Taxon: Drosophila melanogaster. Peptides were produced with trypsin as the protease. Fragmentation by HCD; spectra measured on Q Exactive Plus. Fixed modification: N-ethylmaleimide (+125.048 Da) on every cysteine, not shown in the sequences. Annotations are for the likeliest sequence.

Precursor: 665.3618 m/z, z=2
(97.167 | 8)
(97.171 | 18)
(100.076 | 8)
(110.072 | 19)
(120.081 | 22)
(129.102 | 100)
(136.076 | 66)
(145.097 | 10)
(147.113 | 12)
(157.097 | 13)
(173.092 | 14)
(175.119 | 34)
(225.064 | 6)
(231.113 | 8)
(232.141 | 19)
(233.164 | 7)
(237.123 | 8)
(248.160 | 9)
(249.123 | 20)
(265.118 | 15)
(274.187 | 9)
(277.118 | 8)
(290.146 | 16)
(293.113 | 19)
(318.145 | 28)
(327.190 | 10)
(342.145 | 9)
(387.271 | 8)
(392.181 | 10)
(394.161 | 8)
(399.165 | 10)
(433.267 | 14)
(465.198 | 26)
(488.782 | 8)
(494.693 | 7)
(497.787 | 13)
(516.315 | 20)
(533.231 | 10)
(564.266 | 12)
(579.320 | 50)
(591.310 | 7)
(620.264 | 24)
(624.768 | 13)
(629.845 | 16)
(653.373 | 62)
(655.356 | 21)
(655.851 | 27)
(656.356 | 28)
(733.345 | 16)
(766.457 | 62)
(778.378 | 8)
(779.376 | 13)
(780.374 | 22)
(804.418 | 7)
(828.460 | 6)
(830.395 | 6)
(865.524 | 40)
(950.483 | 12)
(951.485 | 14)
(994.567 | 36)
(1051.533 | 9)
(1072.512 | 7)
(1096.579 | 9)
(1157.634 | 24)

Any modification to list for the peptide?
None to report.

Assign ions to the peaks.
| m/z | ion |
|---|---|
| 175.119 | y1 +R |
| 274.187 | y2 +V |
| 387.271 | y3 +L |
| 516.315 | y4 +E |
| 653.373 | y5 +H |
| 327.190 | y5^2 |
| 766.457 | y6 +I |
| 865.524 | y7 +V |
| 433.267 | y7^2 |
| 994.567 | y8 +E |
| 497.787 | y8^2 |
| 1157.634 | y9 +Y |
| 579.320 | y9^2 |
| 629.845 | y10^2 +T |
| 173.092 | b2 +AT |
| 465.198 | b4 +YE |
| 564.266 | b5 +V |
| 488.782 | y8-H2O^2 |
| 318.145 | b3-H2O |
| 145.097 | a2 |
| 656.356 | precursor-H2O^2 |
| 237.123 | internal-TY-CO |
| 265.118 | internal-TY |
| 293.113 | internal-YE |
| 392.181 | internal-YEV |
| 394.161 | internal-TYE |
| 110.072 | imm(H) |
| 136.076 | imm(Y) |

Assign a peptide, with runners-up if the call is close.
ATYEVIHELVR
Chance of being right: 0.99
Next best: none

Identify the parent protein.
Transcription-associated protein 1 (Nipped-A, Q8I8U7), residues 1187 to 1197.

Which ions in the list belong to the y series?
y1, y2, y3, y4, y5, y6, y7, y8, y9 and y10.